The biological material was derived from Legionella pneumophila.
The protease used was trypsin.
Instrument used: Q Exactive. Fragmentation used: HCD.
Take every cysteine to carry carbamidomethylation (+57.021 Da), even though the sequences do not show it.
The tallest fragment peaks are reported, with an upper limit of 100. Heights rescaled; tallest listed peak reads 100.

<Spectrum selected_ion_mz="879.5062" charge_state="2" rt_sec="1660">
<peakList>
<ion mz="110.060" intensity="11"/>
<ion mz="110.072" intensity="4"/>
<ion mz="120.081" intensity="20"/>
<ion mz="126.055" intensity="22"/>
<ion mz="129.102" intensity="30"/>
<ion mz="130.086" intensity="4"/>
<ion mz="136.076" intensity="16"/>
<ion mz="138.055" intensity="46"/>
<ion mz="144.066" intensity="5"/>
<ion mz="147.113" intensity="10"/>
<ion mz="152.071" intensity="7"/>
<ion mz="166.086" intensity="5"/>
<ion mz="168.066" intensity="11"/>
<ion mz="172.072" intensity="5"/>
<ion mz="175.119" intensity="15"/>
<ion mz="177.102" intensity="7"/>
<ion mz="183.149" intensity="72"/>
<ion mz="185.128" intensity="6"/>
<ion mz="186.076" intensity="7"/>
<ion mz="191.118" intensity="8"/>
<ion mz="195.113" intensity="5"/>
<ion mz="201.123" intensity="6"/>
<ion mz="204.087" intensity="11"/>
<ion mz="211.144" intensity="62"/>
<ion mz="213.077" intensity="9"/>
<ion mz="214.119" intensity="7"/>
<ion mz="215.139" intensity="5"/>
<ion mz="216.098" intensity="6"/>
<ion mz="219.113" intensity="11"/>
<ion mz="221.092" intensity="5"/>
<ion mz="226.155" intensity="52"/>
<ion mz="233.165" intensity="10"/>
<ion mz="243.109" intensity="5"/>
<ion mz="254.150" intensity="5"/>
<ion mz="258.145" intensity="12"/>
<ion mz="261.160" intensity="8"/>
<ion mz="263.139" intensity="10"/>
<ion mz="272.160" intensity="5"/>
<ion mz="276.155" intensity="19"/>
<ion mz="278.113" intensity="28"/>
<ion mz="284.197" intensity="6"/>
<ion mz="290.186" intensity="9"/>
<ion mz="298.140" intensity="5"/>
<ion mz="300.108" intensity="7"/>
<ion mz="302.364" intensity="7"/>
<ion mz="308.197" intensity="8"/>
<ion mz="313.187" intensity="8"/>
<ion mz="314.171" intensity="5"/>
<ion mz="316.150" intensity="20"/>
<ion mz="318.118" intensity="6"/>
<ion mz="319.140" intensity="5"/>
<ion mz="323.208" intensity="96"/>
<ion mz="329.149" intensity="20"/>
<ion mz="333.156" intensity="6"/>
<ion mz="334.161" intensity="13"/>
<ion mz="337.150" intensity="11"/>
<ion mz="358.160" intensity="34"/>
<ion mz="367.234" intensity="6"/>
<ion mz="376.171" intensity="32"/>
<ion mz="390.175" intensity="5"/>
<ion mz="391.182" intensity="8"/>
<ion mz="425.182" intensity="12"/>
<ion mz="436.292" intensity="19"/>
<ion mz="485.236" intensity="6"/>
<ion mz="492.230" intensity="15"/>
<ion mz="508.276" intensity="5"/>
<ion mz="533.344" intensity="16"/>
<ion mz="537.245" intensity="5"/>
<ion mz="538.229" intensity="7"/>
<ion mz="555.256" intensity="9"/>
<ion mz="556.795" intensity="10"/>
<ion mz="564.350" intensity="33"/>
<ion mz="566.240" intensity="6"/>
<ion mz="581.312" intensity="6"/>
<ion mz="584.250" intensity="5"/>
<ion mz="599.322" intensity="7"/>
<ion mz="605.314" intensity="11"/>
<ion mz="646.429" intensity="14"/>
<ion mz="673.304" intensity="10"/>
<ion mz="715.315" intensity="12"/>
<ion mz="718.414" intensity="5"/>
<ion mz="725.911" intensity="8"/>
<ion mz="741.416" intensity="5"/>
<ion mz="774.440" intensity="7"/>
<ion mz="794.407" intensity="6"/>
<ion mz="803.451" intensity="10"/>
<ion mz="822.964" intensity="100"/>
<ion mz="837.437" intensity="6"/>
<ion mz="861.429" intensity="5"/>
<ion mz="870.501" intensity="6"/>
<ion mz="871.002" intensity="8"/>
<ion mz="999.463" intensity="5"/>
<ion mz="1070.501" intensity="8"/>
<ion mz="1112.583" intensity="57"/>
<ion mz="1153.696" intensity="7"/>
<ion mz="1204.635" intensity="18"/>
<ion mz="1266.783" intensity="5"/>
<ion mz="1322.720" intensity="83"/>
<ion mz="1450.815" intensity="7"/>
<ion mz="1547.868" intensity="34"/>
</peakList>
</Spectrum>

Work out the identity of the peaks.
y15(2+) at 822.964 | internal-PPK at 323.208 | y12 at 1322.720 | a2 at 183.149 | b2 at 211.144 | y10 at 1112.583 | internal-PK at 226.155 | y14 at 1547.868 | y1-H2O at 129.102 | y2 at 276.155 | b4 at 436.292 | b5 at 533.344 | y4 at 492.230 | b6 at 646.429 | y2-H2O at 258.145 | y5 at 605.314 | y10(2+) at 556.795 | y1 at 147.113 | y7 at 803.451 | b3-H2O at 290.186 | y3 at 391.182 | b3 at 308.197 | prec-H2O(2+) iso1 at 871.002 | y13(2+) at 725.911 | b11 at 1153.696 | y14(2+) at 774.440 | y13 at 1450.815 | prec-H2O(2+) at 870.501 | internal-IT at 215.139 | internal-PP at 195.113 | b12 at 1266.783 | internal-DVV at 314.171 | internal-PPDVV at 508.276 | y1-NH3 at 130.086

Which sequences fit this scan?
LPPKPLPPDVVITDEK
Probability correct: 99%

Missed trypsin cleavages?
It has none.

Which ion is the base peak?
The annotation at m/z 822.964 is y15(2+), which stands for the last 15 residues (PPKPLPPDVVITDEK), charge 2+.

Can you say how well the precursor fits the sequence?
Theoretical m/z 879.5060; mass error +0.2 ppm.